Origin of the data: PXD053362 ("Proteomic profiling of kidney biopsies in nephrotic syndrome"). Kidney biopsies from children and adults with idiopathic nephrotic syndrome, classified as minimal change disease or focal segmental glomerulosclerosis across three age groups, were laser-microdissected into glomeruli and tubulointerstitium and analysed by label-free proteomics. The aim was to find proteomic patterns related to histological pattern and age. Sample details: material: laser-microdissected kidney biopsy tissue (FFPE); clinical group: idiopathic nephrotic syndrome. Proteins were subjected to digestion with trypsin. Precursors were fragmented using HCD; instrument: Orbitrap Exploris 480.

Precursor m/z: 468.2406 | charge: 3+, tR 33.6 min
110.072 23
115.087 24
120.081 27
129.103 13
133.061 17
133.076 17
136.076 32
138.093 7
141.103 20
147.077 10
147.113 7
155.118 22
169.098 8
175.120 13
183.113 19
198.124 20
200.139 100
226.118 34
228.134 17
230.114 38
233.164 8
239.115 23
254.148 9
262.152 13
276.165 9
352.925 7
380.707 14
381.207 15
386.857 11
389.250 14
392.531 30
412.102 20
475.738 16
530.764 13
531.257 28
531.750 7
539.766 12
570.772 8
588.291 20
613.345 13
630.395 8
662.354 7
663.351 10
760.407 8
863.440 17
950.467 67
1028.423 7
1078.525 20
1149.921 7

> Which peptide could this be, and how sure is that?
NLPQSSYSHLTR
Estimated confidence: very high, 99%

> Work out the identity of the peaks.
175.120: y1, 276.165: y2, 389.250: y3, 613.345: y5, 863.440: y7, 950.467: y8, 475.738: y8 2+, 1078.525: y9, 539.766: y9 2+, 588.291: y10 2+, 392.531: y10 3+, 228.134: b2, 530.764: y9-H2O 2+, 531.257: y9-NH3 2+, 200.139: a2, 198.124: internal-PQ-CO, 226.118: internal-PQ, 110.072: Imm-H, 136.076: Imm-Y